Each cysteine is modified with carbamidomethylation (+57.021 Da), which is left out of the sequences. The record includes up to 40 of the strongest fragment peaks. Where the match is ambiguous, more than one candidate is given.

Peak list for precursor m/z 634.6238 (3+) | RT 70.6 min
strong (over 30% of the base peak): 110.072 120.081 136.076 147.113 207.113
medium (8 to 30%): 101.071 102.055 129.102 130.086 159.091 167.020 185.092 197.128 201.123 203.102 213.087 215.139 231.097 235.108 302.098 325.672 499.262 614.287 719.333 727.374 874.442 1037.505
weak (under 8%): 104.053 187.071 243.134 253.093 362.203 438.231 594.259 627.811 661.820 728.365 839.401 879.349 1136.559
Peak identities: 147.113 is y1+ +K, 362.203 is y3+ +NT, 499.262 is y4+ +H, 614.287 is y5+ +D, 727.374 is y6+ +I, 874.442 is y7+ +F, 1037.505 is y8+ +Y, 661.820 is y11++ +GEV, 719.333 is y12++ +N(deam), 235.108 is b2+ +AY, 129.102 is y1-H2O+, 130.086 is y1-NH3+, 207.113 is a2+, 187.071 is int GE, 203.102 is int TE-CO, 213.087 is int TE-H2O, 231.097 is int TE, 253.093 is int DH, 302.098 is int EN(deam)G, 102.055 is immonium E, 110.072 is immonium H, 120.081 is immonium F, 136.076 is immonium Y
First choice: AYTEN(deam)GEVYFIDHNTK
Estimated confidence: very strong
Chemical formula: C85H120N20O30 | Monoisotopic mass: 1900.8479 Da | Source protein: Membrane-associated guanylate kinase, WW and PDZ domain-containing protein 1 (MAGI1, Q96QZ7) | Residues the ladder does not order: A1-Y2, T3-E4, G6-V8, N14-T15

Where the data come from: The sample material stems from Homo sapiens. Experimental condition: method: Q Exactive, LC-MS/MS. Fragmentation by HCD.